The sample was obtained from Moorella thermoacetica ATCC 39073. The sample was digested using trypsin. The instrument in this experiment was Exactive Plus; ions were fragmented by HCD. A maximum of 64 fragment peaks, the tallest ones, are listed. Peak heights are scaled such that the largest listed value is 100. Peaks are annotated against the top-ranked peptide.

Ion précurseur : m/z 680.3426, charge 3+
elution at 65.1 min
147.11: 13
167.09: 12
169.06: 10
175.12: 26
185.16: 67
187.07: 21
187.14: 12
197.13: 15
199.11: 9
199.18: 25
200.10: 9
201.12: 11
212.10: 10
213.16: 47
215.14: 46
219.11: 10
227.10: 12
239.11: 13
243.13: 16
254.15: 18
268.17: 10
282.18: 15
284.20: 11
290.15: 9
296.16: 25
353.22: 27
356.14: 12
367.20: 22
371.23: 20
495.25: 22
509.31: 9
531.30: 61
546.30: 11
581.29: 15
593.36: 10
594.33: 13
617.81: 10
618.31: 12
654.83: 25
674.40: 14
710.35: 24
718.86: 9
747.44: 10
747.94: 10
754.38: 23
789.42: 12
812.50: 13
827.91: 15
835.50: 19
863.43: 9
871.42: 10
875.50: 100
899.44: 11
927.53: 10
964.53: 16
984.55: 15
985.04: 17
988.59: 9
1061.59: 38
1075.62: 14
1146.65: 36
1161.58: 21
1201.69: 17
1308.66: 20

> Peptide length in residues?
19 residues long.

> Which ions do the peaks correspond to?
175.12  y1 +R
546.30  y5
674.40  y6 +K
789.42  y7 +D
1161.58  y11
581.29  y11²⁺
1308.66  y12 +F
654.83  y12²⁺
718.86  y13²⁺ +Q
754.38  y14²⁺ +A
827.91  y15²⁺ +F
863.43  y16²⁺ +A
243.13  b2 +EL
710.35  y13-NH3²⁺
296.16  b3-H2O
367.20  b4-H2O
215.14  a2
290.15  int AAF

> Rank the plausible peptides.
ELAAFAQFGSDLDKATQAR
Est. probability: 0.99
Apparently also in the isolation window: EGLPEEIIYAVK, 2+, precursor 680.87. Ions: y1 147.11, b2 187.07, y5 593.36, y7 835.50, y8 964.53, y9 1061.59